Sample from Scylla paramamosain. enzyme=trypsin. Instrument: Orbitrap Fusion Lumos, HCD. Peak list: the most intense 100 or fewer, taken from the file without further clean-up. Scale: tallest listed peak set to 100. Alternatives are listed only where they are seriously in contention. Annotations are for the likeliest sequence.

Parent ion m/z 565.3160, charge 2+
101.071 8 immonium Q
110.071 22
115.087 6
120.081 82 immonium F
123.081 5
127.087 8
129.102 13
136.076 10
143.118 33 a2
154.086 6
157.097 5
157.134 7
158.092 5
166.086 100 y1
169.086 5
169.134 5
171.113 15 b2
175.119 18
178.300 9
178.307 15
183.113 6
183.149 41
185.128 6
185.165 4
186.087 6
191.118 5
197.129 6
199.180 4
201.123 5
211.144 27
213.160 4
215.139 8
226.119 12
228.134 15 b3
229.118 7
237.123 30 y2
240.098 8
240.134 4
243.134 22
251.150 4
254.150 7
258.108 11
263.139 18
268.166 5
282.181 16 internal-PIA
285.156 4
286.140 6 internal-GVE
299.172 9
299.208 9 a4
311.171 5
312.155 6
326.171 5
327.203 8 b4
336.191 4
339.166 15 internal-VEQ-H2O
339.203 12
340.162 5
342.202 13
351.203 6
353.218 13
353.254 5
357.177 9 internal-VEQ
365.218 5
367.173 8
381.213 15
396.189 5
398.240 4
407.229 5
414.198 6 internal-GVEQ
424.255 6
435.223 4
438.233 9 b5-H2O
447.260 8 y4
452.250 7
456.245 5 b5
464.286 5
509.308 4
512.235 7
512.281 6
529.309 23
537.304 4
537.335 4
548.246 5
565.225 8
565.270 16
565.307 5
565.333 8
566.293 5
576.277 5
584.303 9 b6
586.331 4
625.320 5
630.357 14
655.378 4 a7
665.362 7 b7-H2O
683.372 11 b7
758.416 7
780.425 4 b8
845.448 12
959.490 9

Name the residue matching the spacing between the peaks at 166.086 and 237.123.
Measured gap 71.037 versus residue mass 71.037: a match to alanine (A).

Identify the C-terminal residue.
It is phenylalanine (F).

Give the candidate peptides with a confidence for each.
GLGVEQVPIAF, probability 99%

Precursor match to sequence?
Error in ppm: -0.4 (calculated m/z 565.3162).

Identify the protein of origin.
RNA helicase (O3P69_009134, A0AAW0TAG5), residues 143 to 153.

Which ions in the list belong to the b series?
b2, b3, b4, b5, b6, b7 and b8.